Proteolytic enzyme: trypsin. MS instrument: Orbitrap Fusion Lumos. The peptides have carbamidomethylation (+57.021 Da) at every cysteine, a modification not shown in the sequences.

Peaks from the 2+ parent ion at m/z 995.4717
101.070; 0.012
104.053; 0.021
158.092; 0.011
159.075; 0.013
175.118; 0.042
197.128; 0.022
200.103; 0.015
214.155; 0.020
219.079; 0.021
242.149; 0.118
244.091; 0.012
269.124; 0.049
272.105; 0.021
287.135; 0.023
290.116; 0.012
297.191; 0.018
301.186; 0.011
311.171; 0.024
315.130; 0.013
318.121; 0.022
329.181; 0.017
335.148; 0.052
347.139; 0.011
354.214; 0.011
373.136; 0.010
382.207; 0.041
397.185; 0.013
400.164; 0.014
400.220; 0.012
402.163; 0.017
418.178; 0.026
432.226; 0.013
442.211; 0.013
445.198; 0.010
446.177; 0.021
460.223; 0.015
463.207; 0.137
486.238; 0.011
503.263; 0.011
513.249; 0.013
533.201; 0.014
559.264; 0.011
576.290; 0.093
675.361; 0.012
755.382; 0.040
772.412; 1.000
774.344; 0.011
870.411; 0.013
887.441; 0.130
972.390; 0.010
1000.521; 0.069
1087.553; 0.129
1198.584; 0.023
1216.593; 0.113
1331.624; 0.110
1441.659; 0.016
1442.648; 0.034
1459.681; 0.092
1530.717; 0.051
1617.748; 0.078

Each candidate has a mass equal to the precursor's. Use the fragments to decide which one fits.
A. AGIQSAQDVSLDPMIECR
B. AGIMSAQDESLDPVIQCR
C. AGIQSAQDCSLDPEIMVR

B

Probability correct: 0.99
Assigned peaks: y1 (175.12), y2 (335.15), y3 (463.21), y4 (576.29), y5 (675.36), y6 (772.41), y7 (887.44), y8 (1000.52), y9 (1087.55), y10 (1216.59), y11 (1331.62), y12 (1459.68), y13 (1530.72), y14 (1617.75), b3 (242.15), b5 (460.22), b8 (774.34), y1-17 (158.09), y2-17 (318.12), y3-18 (445.20), y3-17 (446.18), y4-17 (559.26), y6-17 (755.38), y7-17 (870.41), y10-18 (1198.58), y12-18 (1441.66), y12-17 (1442.65), b5-18 (442.21), b6-18 (513.25), a2 (101.07), a3 (214.16), a5 (432.23), int SA (159.08), int PV (197.13), int AQ (200.10), int MS (219.08), int QD (244.09), int SAQ-18 (269.12), int MSA-18 (272.11), int SAQ (287.14), int MSA (290.12), int AQD (315.13), int QDE (373.14), int SAQD (402.16), int MSAQ (418.18), M immonium (104.05)